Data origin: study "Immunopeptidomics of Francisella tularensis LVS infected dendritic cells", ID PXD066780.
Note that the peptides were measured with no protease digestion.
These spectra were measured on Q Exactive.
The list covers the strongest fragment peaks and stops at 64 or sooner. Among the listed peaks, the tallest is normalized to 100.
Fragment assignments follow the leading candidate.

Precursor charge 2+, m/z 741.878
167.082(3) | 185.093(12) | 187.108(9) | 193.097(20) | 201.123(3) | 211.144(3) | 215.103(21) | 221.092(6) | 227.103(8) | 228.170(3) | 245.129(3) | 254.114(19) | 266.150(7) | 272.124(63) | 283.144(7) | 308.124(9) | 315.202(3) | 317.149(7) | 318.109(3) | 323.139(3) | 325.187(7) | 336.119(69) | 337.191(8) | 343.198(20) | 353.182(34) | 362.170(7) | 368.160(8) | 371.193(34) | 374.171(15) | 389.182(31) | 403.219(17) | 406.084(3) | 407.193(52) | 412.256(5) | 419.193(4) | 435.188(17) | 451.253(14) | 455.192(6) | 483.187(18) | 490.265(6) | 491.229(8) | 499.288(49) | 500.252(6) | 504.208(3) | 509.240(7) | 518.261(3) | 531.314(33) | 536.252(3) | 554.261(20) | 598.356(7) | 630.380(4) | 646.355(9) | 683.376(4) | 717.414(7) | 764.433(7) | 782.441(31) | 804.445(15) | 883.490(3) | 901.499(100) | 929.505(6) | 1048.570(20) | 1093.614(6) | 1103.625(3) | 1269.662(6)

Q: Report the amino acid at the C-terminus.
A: It is threonine (T).

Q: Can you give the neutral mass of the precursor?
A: Taking the proton mass 1.00728 off the m/z and then multiplying by 2 gives 1481.741 Da.

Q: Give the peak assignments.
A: {"901.499": "y9", "336.119": "internal DGY", "272.124": "b3", "407.193": "a4", "499.288": "internal PSSVK", "371.193": "internal PSSV", "531.314": "y5", "215.103": "b2", "1048.570": "y10", "254.114": "b3-H2O", "483.187": "internal DGYF", "435.188": "b4", "403.219": "y4", "804.445": "y8", "451.253": "y9 2+", "187.108": "a2", "368.160": "internal GYF", "717.414": "y7", "412.256": "internal SVKP", "419.193": "internal FPSS", "630.380": "y6", "201.123": "y2-H2O", "883.490": "y9-H2O", "315.202": "internal SVK"}

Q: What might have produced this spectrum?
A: VDGYFPSSVKPSVT
Conf.: 99%

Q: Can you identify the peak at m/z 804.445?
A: At m/z 804.445: y8, corresponding to the last 8 residues (SSVKPSVT), charge 1+.

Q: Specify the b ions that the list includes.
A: b2, b3 and b4.

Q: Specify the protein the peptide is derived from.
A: Interleukin-1 receptor accessory protein (Il1rap, Q61730, Mus musculus), residues 163 to 176.

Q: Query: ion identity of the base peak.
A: Ion y9 is the peak at m/z 901.499: the last 9 residues (PSSVKPSVT), charge 1+.